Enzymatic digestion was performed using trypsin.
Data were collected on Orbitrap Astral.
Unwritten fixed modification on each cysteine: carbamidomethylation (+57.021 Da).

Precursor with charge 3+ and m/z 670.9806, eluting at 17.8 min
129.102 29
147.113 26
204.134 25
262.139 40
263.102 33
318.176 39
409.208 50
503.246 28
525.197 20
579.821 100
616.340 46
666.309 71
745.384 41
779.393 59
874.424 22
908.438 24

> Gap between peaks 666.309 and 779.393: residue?
The match is leucine or isoleucine (L/I): gap 113.084, residue mass 113.084.

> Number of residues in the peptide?
Residues: 18.

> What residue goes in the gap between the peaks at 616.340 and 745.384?
It works out to 129.044, which fits glutamate (E) (residue mass 129.043).

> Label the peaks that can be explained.
y1+ (147.113); y2+ (204.134); y3+ (318.176); y6+ (616.340); y7+ (745.384); y8+ (874.424); b5+ (503.246); b6+ (666.309); b7+ (779.393); b8+ (908.438); y1-H2O+ (129.102)

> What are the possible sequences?
KGSTEYIEDNEENALNGK
ID confidence: 99%
Competing matches: none in contention

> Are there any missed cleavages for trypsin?
Yes; the enzyme missed 1, after K1.